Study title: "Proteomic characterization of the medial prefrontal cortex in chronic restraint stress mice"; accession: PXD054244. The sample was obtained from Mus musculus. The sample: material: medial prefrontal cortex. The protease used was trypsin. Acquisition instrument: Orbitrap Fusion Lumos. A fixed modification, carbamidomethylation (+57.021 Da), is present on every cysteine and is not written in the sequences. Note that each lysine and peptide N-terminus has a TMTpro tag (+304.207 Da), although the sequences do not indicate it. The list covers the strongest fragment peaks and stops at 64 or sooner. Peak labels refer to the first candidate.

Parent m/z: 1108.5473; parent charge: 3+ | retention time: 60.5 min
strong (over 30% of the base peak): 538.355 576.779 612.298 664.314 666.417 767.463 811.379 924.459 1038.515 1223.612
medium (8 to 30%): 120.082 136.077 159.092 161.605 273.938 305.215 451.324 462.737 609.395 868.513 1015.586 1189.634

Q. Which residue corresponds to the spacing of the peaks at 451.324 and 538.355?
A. The separation is 87.031, consistent with serine (S) at residue mass 87.032.

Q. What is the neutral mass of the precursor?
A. The expression (m/z − 1.00728) × 3 evaluates to 3322.620 Da.

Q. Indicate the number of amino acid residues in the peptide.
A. Its length is 25 residues.

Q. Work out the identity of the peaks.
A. 451.324 [y(1)], 538.355 [y(2)], 609.395 [y(3)], 666.417 [y(4)], 767.463 [y(5)], 868.513 [y(6)], 1015.586 [y(7)], 1189.634 [y(9)], 664.314 [b(3)], 811.379 [b(4)], 924.459 [b(5)], 1038.515 [b(6)], 120.082 [Imm-F], 136.077 [Imm-Y], 159.092 [Imm-W], 305.215 [whole tag]

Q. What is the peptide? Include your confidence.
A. EDDFLNNAMSSLYSGWSSFTTGASK
ID confidence: 99%
Close rivals: none

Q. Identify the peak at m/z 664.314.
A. You are looking at b(3) at m/z 664.314, which corresponds to the first 3 residues (EDD), charge 1+.